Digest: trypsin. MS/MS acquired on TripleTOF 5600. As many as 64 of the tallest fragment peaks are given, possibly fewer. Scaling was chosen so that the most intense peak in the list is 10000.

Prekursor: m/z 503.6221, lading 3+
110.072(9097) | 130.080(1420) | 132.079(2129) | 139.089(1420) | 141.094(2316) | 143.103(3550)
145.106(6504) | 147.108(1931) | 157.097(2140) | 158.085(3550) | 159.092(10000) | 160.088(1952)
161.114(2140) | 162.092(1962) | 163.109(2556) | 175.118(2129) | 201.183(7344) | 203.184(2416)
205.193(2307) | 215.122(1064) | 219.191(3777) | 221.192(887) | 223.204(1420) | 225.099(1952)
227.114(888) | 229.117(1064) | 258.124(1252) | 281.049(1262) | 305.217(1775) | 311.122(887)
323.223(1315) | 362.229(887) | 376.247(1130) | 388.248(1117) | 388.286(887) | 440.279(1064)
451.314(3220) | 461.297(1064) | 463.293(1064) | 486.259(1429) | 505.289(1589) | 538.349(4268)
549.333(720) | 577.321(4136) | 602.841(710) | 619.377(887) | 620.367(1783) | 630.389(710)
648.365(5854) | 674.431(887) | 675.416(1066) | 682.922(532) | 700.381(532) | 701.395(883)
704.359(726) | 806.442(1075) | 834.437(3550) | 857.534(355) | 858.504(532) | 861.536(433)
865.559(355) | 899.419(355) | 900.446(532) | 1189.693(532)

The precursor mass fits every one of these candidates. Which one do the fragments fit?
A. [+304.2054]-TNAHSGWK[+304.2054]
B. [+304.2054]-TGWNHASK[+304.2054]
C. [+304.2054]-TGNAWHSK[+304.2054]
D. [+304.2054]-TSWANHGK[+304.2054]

C
Matched b and y ions by option: 1 for A, 4 for B, 7 for C and 1 for D.

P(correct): 95%
Fragment matches: 159.092 -> Imm-W | 110.072 -> Imm-H | 648.365 -> b4 | 538.349 -> y2 | 577.321 -> b3 | 834.437 -> b5 | 451.314 -> y1 | 620.367 -> a4 | 486.259 -> b6(2+) | 806.442 -> a5 | 675.416 -> y3 | 549.333 -> a3